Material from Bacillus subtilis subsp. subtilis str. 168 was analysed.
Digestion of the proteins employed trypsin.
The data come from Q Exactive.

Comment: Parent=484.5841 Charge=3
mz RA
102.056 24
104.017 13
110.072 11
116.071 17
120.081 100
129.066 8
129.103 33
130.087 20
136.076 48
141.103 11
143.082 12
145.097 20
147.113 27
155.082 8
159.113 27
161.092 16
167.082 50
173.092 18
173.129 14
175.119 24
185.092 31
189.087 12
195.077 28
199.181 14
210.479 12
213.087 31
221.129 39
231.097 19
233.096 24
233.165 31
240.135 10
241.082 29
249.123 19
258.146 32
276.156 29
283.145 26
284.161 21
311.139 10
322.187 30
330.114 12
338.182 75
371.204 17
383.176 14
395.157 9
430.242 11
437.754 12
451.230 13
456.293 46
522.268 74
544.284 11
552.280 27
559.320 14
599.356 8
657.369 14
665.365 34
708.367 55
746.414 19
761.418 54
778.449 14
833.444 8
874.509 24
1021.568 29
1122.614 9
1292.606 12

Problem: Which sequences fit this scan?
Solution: EEATFLTIRDEK [high, 99%]

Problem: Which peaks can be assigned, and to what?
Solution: 147.11 -> y1, 276.16 -> y2, 761.42 -> y6, 874.51 -> y7, 437.75 -> y7(2+), 1021.57 -> y8, 1122.61 -> y9, 129.10 -> y1-H2O, 130.09 -> y1-NH3, 258.15 -> y2-H2O, 241.08 -> b2-H2O, 102.06 -> a1, 231.10 -> a2, 120.08 -> imm F

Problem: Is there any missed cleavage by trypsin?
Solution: The chain stayed uncut after R9, which makes 1.

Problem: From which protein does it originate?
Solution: Probable tRNA sulfurtransferase (thiI, O34595), residues 156 to 167.